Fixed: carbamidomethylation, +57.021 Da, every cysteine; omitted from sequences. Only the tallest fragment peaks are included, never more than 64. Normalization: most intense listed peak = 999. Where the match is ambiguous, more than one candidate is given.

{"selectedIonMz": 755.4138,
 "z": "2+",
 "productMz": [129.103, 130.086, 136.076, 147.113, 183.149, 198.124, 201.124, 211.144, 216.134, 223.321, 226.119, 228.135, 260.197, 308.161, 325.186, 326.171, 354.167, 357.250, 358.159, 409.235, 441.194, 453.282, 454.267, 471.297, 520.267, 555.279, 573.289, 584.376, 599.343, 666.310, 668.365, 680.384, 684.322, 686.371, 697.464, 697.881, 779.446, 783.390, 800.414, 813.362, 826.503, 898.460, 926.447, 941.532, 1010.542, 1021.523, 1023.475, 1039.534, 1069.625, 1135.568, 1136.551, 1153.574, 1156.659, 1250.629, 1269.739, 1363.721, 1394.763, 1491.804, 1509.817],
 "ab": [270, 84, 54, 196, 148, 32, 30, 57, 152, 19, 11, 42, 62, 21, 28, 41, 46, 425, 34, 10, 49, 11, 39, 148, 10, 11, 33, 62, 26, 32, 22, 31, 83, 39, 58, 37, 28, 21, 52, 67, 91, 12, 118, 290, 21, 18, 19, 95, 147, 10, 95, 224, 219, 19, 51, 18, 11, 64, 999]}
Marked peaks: {"y1 +K": 147.113, "y2 +I": 260.197, "y3 +P": 357.250, "y4 +N": 471.297, "y5 +L": 584.376, "y6 +L": 697.464, "y7 +E": 826.503, "y8 +D": 941.532, "y9 +K": 1069.625, "y10 +S": 1156.659, "y11 +I": 1269.739, "b3 +[-17.0265]-QEI": 354.167, "b4 +S": 441.194, "b6 +KD": 684.322, "b7 +E": 813.362, "b8 +L": 926.447, "b9 +L": 1039.534, "b9 2+": 520.267, "b10 +N": 1153.574, "b11 +P": 1250.629, "b12 +I": 1363.721, "y1-H2O": 129.103, "y1-NH3": 130.086, "y4-H2O": 453.282, "y4-NH3": 454.267, "b6-H2O": 666.310, "b9-H2O": 1021.523, "b10-H2O": 1135.568, "b10-NH3": 1136.551, "a3": 326.171, "precursor": 1509.817, "internal PI-CO": 183.149, "internal SK-H2O": 198.124, "internal IS": 201.124, "internal PI": 211.144, "internal SK": 216.134, "internal LN": 228.135, "internal LNP": 325.186, "internal DEL": 358.159}
Peptide: [-17.0265]-QEISKDELLNPIK [99%]
Modified residues: cyclisation to pyroglutamate on the N-terminus; Monoisotopic mass: 1508.8086 Da; Explained intensity: 89%; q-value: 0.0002; Protein's organism: Verticillium dahliae; Order not shown by the fragments: Q1-E2

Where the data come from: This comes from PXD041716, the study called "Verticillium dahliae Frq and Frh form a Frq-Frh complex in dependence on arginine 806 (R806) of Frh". The sample material stems from Verticillium dahliae JR2. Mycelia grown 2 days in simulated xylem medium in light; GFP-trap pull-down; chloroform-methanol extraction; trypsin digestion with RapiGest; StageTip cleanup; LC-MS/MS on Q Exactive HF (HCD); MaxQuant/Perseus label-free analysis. Experimental condition: strain: JR2; material: mycelium; medium: simulated xylem medium; time: 2 days; extract: GFP pull-down eluate. The protease used was trypsin. Acquisition instrument: Q Exactive HF. Fragment m/z values are singly charged equivalents where a charge could be assigned, and as recorded otherwise.